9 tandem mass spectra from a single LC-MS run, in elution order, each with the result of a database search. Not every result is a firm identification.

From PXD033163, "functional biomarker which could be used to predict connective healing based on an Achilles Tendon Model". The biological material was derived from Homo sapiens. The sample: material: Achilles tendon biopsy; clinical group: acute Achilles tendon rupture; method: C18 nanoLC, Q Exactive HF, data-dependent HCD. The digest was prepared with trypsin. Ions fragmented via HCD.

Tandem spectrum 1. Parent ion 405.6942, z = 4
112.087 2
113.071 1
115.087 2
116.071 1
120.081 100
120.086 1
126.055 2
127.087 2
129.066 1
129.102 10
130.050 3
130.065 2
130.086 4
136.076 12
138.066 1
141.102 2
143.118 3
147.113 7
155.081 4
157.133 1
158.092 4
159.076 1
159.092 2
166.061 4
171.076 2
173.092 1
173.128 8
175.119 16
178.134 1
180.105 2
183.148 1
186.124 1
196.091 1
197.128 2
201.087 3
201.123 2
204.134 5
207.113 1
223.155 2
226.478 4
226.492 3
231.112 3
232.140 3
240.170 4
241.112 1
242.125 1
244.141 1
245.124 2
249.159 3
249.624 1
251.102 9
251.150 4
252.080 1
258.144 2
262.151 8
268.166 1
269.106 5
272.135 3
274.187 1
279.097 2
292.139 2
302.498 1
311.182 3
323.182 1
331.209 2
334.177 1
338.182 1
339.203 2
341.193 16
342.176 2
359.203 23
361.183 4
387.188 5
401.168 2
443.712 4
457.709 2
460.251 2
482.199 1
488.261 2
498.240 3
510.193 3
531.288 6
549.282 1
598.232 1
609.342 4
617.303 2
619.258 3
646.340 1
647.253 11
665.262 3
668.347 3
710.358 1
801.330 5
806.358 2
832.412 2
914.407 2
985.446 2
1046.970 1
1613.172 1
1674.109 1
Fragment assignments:
imm(F) 120.081
y3 359.203
y1 175.119
y3-18 341.193
b6 647.253
y2 262.151
b8 801.330
y1-17 158.092
int. PG 155.081
a6 619.258
int. AE 201.087
b5 510.193
a2 171.076
imm(R-17) 112.087
b8(2+) 401.168
y5-18 617.303
b9(2+) 457.709
b9 914.407
b10 985.446
y4-18 488.261
y3-17 342.176
y3(2+) 180.105
y2-17 245.124
int. PG-28 127.087
int. PGIA 339.203
int. HPG 292.139
y2-18 244.141
a5 482.199
int. PGI 268.166
int. AE-28 173.092
Candidate sequences:
1. ES[-18.0106]SSHHPGIAEFPSR - 20%
2. ESS[-18.0106]SHHPGIAEFPSR - 20%
3. ESSS[-18.0106]HHPGIAEFPSR - 20%
4. E[-18.0106]SSSHHPGIAEFPSR - 15%

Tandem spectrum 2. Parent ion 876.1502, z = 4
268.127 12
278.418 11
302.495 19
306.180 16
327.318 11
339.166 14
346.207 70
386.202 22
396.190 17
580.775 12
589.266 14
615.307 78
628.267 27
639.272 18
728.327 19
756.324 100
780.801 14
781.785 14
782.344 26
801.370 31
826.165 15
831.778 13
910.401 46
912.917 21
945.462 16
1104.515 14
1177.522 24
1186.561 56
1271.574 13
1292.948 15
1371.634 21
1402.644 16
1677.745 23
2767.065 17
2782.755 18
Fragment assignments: no ion series assigned
Candidate sequences: no confident match

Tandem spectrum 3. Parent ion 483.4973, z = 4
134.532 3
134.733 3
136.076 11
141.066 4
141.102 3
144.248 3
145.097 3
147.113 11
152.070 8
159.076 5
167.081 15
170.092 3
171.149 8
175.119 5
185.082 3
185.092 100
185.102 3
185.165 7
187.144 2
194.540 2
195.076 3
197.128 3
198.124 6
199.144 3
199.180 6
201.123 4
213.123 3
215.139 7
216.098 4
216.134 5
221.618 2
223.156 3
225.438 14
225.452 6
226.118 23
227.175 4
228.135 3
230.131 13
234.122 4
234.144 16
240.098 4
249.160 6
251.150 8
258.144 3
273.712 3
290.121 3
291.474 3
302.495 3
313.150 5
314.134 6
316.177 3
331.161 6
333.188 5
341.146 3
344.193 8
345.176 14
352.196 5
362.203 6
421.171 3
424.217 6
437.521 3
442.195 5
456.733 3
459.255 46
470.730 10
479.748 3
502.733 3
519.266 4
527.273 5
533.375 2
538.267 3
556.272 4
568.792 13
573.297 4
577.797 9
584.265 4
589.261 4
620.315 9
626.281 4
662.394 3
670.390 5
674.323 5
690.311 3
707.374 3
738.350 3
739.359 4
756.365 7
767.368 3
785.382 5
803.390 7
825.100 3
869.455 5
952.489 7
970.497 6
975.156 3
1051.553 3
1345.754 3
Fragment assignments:
y4 459.255
y2 234.144
y3-17 345.176
y4(2+) 230.131
y1 147.113
y3-18 344.193
y3 362.203
b13(2+) 785.382
int. TIH 352.196
int. PQS 313.150
b1 159.076
y2-18 216.134
y5 573.297
y5-17 556.272
y4-17(2+) 221.618
Candidate sequences:
1. [+57.0215]-TMEQFTIHLTVNPQSK - 40%

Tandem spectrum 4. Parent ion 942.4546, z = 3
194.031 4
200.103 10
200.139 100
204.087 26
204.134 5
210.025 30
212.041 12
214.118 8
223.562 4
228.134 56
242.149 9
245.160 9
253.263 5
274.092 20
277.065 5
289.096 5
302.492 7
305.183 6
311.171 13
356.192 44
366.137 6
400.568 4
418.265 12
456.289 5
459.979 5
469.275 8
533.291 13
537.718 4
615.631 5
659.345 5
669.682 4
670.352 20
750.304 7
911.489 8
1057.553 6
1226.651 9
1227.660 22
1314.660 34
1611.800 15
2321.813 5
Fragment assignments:
a2 200.139
b2 228.134
b3 356.192
y6 670.352
y14 1611.800
y5 533.291
y4 418.265
int. AQ 200.103
int. QL 242.149
y8 911.489
b4 469.275
y3 305.183
int. QC[+57.0215] 289.096
y2 204.134
Candidate sequences:
1. [+57.0215]-VAQLEAQC[+57.0215]QEPC[+57.0215]KDTVQIHDITGK - 40%

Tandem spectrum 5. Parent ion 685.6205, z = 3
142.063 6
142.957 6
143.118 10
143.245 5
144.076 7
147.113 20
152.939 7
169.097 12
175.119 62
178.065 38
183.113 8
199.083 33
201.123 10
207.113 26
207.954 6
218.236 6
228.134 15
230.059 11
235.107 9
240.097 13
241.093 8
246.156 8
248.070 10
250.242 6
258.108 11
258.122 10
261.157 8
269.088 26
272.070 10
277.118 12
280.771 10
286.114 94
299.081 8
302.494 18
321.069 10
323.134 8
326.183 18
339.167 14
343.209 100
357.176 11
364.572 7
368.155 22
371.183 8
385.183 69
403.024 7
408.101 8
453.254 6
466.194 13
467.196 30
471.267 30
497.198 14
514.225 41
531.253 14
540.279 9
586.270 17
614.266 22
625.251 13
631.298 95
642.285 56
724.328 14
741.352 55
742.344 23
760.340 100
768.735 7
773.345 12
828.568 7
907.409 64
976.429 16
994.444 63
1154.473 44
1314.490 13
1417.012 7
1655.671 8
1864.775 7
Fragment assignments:
y3 343.209
y6 760.340
y5 631.298
b2 286.114
b3 385.183
y7 907.409
y8 994.444
y1 175.119
b5 642.285
b6 741.352
y9 1154.473
b4 514.225
y4 471.267
b2-17 269.088
int. SF-28 207.113
y5-17 614.266
b3-17 368.155
y3-17 326.183
y8-18 976.429
int. QV 228.134
int. VEQ-18 339.167
b6-17 724.328
b4-17 497.198
int. EQ-18 240.097
int. FE 277.118
int. PA 169.097
int. EQ 258.108
int. VEQ 357.176
int. C[+57.0215]S-18 230.059
int. C[+57.0215]C[+57.0215] 321.069
a2 258.122
int. C[+57.0215]S 248.070
int. SF 235.107
y2 246.156
int. C[+57.0215]C[+57.0215]S 408.101
a1 144.076
y4-18 453.254
Candidate sequences:
1. [+57.0215]-NNVEQVC[+57.0215]C[+57.0215]SFEC[+57.0215]QPAR - 60%

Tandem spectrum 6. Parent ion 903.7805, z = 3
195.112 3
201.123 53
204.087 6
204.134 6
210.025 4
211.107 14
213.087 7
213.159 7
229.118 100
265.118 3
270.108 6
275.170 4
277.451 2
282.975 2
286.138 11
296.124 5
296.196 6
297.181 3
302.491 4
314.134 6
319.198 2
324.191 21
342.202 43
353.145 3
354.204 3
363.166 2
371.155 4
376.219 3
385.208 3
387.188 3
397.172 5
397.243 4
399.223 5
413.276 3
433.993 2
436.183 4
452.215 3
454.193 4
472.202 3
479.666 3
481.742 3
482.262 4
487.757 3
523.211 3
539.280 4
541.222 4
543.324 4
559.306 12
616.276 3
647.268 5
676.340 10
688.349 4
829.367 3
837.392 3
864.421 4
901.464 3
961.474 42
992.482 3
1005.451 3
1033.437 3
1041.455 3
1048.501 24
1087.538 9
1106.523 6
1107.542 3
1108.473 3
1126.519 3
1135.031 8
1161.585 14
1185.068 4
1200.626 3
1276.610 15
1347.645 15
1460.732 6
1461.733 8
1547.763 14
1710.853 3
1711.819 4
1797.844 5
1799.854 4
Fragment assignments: no ion series assigned
Candidate sequences: unassigned

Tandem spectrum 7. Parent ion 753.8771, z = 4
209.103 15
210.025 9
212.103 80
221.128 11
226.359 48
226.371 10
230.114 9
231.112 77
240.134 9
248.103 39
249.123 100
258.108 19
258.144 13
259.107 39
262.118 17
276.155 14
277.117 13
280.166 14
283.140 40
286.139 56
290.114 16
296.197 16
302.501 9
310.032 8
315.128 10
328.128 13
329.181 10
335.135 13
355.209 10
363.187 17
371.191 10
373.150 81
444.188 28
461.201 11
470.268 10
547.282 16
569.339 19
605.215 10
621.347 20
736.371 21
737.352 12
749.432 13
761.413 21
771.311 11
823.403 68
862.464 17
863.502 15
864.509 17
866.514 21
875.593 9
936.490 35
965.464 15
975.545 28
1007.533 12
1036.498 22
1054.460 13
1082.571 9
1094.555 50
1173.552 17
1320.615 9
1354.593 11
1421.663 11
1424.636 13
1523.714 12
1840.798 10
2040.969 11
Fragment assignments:
y7 823.403
b3 286.139
y10 1094.555
int. PNA 283.140
y8 936.490
y6 736.371
y5 621.347
int. ADA 258.108
a3 258.144
b15 1523.714
y9 1007.533
int. LTN 329.181
int. ADAL 371.191
y3 355.209
Candidate sequences:
1. VADALTNAVAHVDDMPNALSALSDLH[+15.9949]AHK - 35%

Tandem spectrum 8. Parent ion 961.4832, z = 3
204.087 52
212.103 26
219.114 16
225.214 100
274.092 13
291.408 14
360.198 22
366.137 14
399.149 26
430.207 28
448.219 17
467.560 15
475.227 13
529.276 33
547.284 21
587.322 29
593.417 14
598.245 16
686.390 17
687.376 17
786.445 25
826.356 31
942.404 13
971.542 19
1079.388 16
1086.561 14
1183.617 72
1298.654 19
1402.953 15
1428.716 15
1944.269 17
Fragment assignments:
y10 1183.617
b5-18 529.276
b4-18 430.207
int. DPEG 399.149
y7 786.445
y3 360.198
b5 547.284
y11 1298.654
y6 687.376
b4 448.219
b2 219.114
int. PEGDAQ 598.245
y9 1086.561
y4 475.227
Candidate sequences:
1. AFQTVVLDPEGDAQIDPNWVVLN[+0.9840]QGR - 60%
2. AFQTVVLDPEGDAQIDPN[+0.9840]WVVLNQGR - 30%

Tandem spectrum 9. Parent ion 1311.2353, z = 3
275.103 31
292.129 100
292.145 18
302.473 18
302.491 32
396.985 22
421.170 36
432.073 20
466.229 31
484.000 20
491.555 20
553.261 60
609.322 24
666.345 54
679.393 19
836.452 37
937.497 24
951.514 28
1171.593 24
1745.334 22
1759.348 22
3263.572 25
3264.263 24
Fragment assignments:
b2 292.129
y4 553.261
y5 666.345
y7 836.452
b3 421.170
b2-17 275.103
y3 466.229
y10 1171.593
y8 937.497
Candidate sequences:
1. YQEDTC[+57.0215]YGDAGSAFAVHDLEEDTWYATGILSFD[+57.0215]K - 35%
2. YQEDTC[+57.0215]YGDAGSAFAVHDLEEDTWYATGILSFDK[+57.0215] - 5%